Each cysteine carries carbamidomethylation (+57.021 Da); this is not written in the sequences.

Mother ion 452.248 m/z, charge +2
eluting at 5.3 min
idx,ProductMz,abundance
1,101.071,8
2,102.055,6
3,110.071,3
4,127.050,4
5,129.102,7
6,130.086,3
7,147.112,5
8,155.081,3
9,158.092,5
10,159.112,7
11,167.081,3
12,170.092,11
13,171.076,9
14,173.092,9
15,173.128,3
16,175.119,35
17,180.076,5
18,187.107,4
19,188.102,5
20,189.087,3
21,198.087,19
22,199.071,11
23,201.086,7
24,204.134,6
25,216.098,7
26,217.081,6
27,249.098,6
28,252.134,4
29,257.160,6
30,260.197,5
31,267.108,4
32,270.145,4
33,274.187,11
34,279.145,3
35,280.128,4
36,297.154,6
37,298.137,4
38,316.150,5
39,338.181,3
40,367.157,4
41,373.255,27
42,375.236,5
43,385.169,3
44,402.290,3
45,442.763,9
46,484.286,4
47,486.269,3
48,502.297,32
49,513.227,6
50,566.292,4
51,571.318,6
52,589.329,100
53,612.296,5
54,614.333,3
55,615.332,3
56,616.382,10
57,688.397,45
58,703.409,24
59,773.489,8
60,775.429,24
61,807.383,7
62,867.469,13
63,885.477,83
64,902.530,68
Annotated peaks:
589.329 → y5+
688.397 → y6+
175.119 → y1+
502.297 → y4+
373.255 → y3+
775.429 → y7+
198.087 → b2-H2O+
274.187 → y2+
199.071 → b2-NH3+
101.071 → a1+
216.098 → b2+
159.112 → internal SV-CO
217.081 → internal SE
571.318 → y5-H2O+
257.160 → y2-NH3+
513.227 → b5-H2O+
297.154 → b3-H2O+
102.055 → immonium E
188.102 → a2+
612.296 → b6-H2O+
316.150 → internal VSE
158.092 → y1-NH3+
187.107 → internal SV
484.286 → y4-H2O+
298.137 → b3-NH3+
385.169 → b4-NH3+
189.087 → internal SE-CO
Call: QSVSEVVR
Match probability: 99%
Mods: none
Theoretical neutral mass: 902.4821 Da
Intensity explained: 53%
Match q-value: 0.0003
Residues the ladder does not order: none

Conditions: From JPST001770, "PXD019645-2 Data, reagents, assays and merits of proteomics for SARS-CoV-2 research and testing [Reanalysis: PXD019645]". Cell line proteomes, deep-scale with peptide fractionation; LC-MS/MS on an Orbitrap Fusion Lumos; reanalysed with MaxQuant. enzyme=trypsin. The instrument in this experiment was Orbitrap Fusion Lumos.